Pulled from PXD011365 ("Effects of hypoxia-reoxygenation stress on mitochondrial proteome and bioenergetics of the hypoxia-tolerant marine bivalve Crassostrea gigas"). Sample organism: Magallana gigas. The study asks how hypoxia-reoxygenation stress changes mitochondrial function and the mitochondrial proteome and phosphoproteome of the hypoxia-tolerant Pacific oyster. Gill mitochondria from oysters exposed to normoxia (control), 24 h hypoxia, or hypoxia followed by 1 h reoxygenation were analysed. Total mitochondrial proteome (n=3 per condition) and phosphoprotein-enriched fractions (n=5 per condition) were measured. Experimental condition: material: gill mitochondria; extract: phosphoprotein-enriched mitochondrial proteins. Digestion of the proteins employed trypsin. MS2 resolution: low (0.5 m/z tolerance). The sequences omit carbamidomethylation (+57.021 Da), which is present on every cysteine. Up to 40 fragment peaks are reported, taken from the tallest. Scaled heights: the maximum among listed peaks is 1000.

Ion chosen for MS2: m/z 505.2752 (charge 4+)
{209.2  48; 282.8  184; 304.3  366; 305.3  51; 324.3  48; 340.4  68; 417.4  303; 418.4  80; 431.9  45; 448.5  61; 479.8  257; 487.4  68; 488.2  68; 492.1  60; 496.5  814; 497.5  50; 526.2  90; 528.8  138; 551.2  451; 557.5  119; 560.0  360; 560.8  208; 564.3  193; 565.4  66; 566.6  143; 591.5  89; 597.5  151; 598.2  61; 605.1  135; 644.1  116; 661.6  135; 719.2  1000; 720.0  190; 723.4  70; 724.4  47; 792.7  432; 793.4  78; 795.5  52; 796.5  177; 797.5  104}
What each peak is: 304.3 = y2 +ER; 417.4 = y3 +L; 209.2 = y3(2+); 564.3 = y4 +F; 282.8 = y4(2+); 340.4 = y5(2+) +D; 792.7 = y6 +I; 526.2 = y13(3+); 597.5 = y15(3+) +LT; 324.3 = b3-H2O; 605.1 = b11-H2O(2+); 719.2 = b13-H2O(2+); 560.0 = y14(3+) or y9-H2O(2+); 661.6 = b12-H2O(2+) or y5-H2O; 418.4 = y3 iso1; 565.4 = y4 iso1
Sequence: EVLTDKPVKTDIDFLER
Estimated probability: 99%
Alternatives: nothing close
Mods: none
Molecular formula: C90H148N22O30
Calculated mass: 2017.0732 Da
Precursor mass error: -0.7 ppm
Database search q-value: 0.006
Neutral mass: 2017.072 Da
Residues whose order the peaks leave open: E1-V2, L3-T4, D5-D11, E16-R17